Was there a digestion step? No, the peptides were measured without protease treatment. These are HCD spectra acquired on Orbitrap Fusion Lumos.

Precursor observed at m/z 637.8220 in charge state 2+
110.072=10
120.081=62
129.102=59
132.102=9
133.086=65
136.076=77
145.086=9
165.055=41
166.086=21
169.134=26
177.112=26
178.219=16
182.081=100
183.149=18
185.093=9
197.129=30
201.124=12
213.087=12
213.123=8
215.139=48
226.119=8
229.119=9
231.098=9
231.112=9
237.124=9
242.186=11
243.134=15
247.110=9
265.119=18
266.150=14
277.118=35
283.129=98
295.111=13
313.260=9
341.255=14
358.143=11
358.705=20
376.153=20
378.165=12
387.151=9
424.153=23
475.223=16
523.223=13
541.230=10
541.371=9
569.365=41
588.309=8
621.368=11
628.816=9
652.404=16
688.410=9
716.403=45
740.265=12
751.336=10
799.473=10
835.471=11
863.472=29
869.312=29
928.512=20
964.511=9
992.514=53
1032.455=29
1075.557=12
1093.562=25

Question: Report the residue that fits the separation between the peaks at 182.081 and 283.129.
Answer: Observed difference: 101.048. Matching residue: threonine (T). Residue mass: 101.048.

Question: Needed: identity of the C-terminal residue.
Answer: The residue is tyrosine (Y).

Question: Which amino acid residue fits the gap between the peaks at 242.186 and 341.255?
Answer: The interval measures 99.069 and matches valine (V), residue mass 99.068.

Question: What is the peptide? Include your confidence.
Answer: KIVEVM(+15.99)FETY
Match probability: 99%

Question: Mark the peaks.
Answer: y1 at 182.08, y2 at 283.13, immonium Y at 136.08, immonium F at 120.08, b8 at 992.51, b6 at 716.40, b5 at 569.37, internal FE at 277.12, b7 at 863.47, b9 at 1093.56, internal M(+15.99)FE at 424.15, b8-CH4SO at 928.51, internal EVM(+15.99) at 376.15, b6 2+ at 358.71, y2-H2O at 265.12, internal VEVM(+15.99) at 475.22, b6-CH4SO at 652.40, b3 at 341.26, internal EVM(+15.99)F at 523.22, internal M(+15.99)F at 295.11, internal FET at 378.17, b9-H2O at 1075.56, internal ET-H2O at 213.09, internal VE-CO at 201.12, internal EVM(+15.99)-H2O at 358.14, a7 at 835.47, b2 at 242.19, b7-CH4SO at 799.47, y4-H2O at 541.23, a6 at 688.41, internal ET at 231.10, a5 at 541.37, a3 at 313.26, internal VM(+15.99) at 247.11, internal VE at 229.12, prec-H2O 2+ at 628.82